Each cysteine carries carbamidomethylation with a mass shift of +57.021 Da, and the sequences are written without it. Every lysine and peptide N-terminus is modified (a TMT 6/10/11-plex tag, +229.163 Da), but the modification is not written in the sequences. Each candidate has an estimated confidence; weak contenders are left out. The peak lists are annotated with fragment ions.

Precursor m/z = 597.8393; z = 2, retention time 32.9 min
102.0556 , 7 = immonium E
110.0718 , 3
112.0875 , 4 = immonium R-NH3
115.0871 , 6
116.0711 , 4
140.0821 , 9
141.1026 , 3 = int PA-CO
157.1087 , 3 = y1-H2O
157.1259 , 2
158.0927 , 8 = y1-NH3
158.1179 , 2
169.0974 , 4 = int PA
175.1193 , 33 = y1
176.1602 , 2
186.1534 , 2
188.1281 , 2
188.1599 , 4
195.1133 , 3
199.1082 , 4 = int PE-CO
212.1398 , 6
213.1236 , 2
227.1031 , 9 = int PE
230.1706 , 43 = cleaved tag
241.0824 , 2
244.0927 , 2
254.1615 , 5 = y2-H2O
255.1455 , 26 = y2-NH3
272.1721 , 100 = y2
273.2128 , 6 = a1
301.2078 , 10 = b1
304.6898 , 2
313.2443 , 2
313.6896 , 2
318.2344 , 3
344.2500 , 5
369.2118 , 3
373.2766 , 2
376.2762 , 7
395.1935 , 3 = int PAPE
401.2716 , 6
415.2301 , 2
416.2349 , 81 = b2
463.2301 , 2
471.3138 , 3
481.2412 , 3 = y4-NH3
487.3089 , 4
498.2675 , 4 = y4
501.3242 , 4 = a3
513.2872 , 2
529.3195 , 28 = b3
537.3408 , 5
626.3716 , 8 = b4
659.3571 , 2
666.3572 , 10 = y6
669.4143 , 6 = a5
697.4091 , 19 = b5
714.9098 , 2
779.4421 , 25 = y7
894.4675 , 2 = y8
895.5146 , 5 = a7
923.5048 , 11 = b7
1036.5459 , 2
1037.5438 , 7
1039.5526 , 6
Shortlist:
1. ADLPAPEPR (0.99)
Modifications: only the fixed ones | Molecular formula: C50[13C]4H88N13[15N]O16 | Calculated mass: 1193.6607 Da | Precursor mass error: +2.8 ppm | Matched intensity: 80% | Source protein: Uncharacterized protein C6orf47 homolog (D17h6s53e, Q9Z1R4)

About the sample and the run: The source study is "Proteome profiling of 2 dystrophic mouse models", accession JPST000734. Species sampled: Mus musculus. Protease: trypsin. Data were collected with HCD fragmentation on Q Exactive.